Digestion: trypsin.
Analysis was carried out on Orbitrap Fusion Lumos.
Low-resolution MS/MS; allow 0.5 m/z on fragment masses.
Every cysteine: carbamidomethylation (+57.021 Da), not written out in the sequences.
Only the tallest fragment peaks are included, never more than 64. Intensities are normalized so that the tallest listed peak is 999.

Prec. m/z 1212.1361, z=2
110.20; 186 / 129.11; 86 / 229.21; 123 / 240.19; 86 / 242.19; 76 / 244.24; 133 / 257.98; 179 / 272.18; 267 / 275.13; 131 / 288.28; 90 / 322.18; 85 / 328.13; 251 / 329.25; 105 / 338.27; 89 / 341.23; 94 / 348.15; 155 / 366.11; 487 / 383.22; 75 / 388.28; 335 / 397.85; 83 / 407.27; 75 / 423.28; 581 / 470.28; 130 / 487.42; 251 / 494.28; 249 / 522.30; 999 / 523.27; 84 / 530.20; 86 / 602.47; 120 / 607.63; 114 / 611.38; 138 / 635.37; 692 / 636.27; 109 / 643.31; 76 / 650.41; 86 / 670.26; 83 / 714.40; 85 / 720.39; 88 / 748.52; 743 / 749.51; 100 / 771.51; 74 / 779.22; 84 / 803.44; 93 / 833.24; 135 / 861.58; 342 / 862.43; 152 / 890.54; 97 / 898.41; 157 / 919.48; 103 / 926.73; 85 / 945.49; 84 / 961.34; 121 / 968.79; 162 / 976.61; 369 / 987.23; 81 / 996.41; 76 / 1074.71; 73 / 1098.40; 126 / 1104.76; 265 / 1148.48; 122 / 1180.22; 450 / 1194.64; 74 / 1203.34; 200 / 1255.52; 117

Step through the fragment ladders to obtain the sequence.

The precursor, m/z 1212.1361 with charge state 2+, has neutral mass 2422.258 Da.

Series: y; read from: C-terminus; start: water plus a proton (19.018):
y2 275.13: +256.11 = possibly K/Q + K/Q
y3 388.28: +113.15 = L/I
y4 487.42: +99.14 = V
y5 602.47: +115.05 = D
y7 803.44: +200.97 = a mass that would fit N + S
y8 890.54: +87.10 = S
Step from the last y ion to MH+: 1532.72 = an unresolved gap

b ions, from the N-terminus, starting at a proton (1.007):
b2 229.21: +228.20 = a mass that would fit D + L/I, or E + V, or M + P, or N + N
b3 366.11: +136.90 = H
b4 423.28: +57.17 = G
b5 522.30: +99.02 = V
b6 635.37: +113.07 = L/I
b7 748.52: +113.15 = L/I
b8 861.58: +113.06 = L/I
b9 976.61: +115.03 = D
b10 1104.76: +128.15 = K/Q

Between the cleavages of b 1104.76 and y 890.54, by the precursor mass: 428.97 = an unresolved gap

These steps get as far as (228.20 Da)HGVLLLD(K/Q)(428.97 Da)S(200.97 Da)DVL(256.11 Da), leaving the gaps open. Leu and Ile weigh the same, so both are written L.

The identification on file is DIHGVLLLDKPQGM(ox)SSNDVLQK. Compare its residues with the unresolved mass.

Gap 228.20 -> DI (228.111)
Gap 428.97 -> PQGM(ox) (429.168)
Gap 200.97 -> SN (201.075)
Gap 256.11 -> QK (256.154)
Peptide mass: 2422.253 Da (calculated).

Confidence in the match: secure
Ion assignments: H immonium = 110.20; y1-H2O = 129.11; b2 = 229.21; y2 = 275.13; a3 = 338.27; b3-H2O = 348.15; b3 = 366.11; y3 = 388.28; b4 = 423.28; y4 = 487.42; a5 = 494.28; b5 = 522.30; b5 iso1 = 523.27; y5 = 602.47; b6 = 635.37; b6 iso1 = 636.27; b7 = 748.52; b7 iso1 = 749.51; y7 = 803.44; b8 = 861.58; b8 iso1 = 862.43; y8 = 890.54; b9 = 976.61; y20^2 = 1098.40; b10 = 1104.76; precursor-H2O^2 = 1203.34